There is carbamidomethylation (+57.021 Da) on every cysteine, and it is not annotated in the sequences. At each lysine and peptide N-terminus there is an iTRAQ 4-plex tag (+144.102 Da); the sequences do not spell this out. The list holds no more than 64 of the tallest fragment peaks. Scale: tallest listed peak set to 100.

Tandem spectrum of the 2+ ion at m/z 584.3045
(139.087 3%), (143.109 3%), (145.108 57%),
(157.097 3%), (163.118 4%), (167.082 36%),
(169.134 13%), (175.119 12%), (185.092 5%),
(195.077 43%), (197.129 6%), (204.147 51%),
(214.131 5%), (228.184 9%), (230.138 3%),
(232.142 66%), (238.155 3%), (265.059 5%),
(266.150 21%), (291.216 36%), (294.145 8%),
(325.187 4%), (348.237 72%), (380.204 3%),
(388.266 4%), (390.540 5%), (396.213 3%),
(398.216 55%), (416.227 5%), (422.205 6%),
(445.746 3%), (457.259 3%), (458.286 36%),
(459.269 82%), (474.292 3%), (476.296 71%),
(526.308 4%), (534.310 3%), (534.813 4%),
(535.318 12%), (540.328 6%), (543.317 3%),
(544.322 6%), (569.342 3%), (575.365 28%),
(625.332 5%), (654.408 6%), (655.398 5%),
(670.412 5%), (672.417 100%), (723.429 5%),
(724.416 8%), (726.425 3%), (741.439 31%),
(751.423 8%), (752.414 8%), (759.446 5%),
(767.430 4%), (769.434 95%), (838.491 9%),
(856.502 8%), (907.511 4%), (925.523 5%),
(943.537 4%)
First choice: SPS[Phospho]PVQGK
How sure: more likely than not
Other candidates: S[Phospho]PSPVQGK (less likely)
Same sequence; the site is what is uncertain.
Neutral mass: 1166.594 Da
Fragment assignments (best match): 169.134 -> internal PV-CO | 197.129 -> internal PV | 204.147 -> a1+ | 232.142 -> b1+ | 265.059 -> internal PS[Phospho] | 291.216 -> y1+ | 325.187 -> internal PVQ | 348.237 -> y2+ | 398.216 -> b3-H3PO4+ | 458.286 -> y3-H2O+ | 459.269 -> y3-NH3+ | 476.296 -> y3+ | 535.318 -> prec-H3PO4++ | 575.365 -> y4+ | 672.417 -> y5+ | 741.439 -> y6-H3PO4+ | 838.491 -> y7-H3PO4+

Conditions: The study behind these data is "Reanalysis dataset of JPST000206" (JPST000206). The sample was sourced from Homo sapiens. The sample: strain: HCT116; material: cells; extract: IMAC phosphopeptide enrichment; itraq mix: metastatic clone (116, 117) and non-metastatic parent clone (114, 115). Enzymatic digestion was performed using trypsin. The instrument in this experiment was LTQ Orbitrap Velos.